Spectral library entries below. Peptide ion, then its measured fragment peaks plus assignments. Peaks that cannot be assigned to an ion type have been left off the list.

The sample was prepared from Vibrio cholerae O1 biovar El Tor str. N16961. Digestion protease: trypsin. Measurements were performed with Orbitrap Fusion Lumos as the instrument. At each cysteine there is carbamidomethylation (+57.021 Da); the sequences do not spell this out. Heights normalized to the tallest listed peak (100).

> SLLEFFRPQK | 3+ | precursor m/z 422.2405
102.0553=17 <E immonium>
120.0810=46 <F immonium>
129.1024=27 <y1-H2O>
130.0865=18 <y1-NH3>
147.1130=38 <y1>
173.1287=100 <a2>
183.1127=9 <b2-H2O>
201.1231=22 <b2>
411.7351=8 <y6++>
528.3251=6 <y4>
532.7988=8 <y8++>
533.2971=10 <y8++ M+1>
675.3926=15 <y5>
822.4617=45 <y6>
951.5076=15 <y7>
How sure: confident

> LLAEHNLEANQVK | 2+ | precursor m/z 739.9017
101.0712=20 <Q immonium>
110.0716=41 <H immonium>
129.1026=39 <y1-H2O>
130.0866=26 <y1-NH3>
147.1131=53 <y1>
186.0878=13 <internal-AN>
199.1808=100 <a2>
227.1758=87 <b2>
243.1084=14 <internal-NQ>
246.1816=38 <y2>
252.1102=16 <internal-HN>
267.1093=17 <internal-EH>
298.2126=32 <b3>
338.1458=19 <internal-AEH>
357.2154=13 <y3-NH3>
374.2403=11 <y3>
488.2870=22 <y4>
494.2368=13 <internal-EHNL>
518.2640=11 <y9-NH3++>
526.7783=86 <y9++>
536.3201=28 <a5>
553.2850=22 <b10++>
559.3218=43 <y5>
564.3152=30 <b5>
582.2986=12 <y10-H2O++>
591.2975=14 <y10++>
617.3140=20 <b11++>
618.3048=13 <y11-NH3++>
626.8184=73 <y11++>
678.3591=41 <b6>
683.3608=32 <y12++>
688.3629=47 <y6>
730.9020=15 <prec-H2O++>
731.3927=30 <prec-NH3++>
791.4456=31 <b7>
801.4474=52 <y7>
898.4669=18 <y8-NH3>
915.4898=100 <y8>
920.4835=50 <b8>
991.5225=43 <b9>
1035.5265=14 <y9-NH3>
1052.5497=72 <y9>
1105.5634=50 <b10>
1181.5881=22 <y10>
1216.5964=14 <b11-NH3>
1233.6201=45 <b11>
1252.6310=51 <y11>
1332.7004=12 <b12>
How sure: confident

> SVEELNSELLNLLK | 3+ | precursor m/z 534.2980
102.0553=22 <E immonium>
129.1023=12 <y1-H2O>
130.0863=11 <y1-NH3>
147.1129=19 <y1>
159.1131=100 <a2>
187.1079=32 <b2>
189.0874=6 <internal-SE-CO>
199.0719=7 <internal-SE-H2O>
217.0822=8 <internal-SE>
227.1767=6 <internal-LL>
228.1345=25 <internal-LN>
231.0987=8 <internal-EE-CO>
241.0842=8 <internal-EE-H2O>
259.0923=23 <internal-EE>
260.1966=14 <y2>
316.1525=15 <b3>
341.2192=29 <internal-LLN>
373.2839=10 <y3>
427.1859=6 <b4-H2O>
445.1923=20 <b4>
487.3245=31 <y4>
540.2734=9 <b5-H2O>
558.2778=14 <b5>
600.4084=66 <y5>
713.4915=69 <y6>
759.3611=7 <b7>
842.5291=19 <y7>
871.3735=6 <b8-NH3>
929.5701=20 <y8>
1025.6057=7 <y9-H2O>
How sure: confident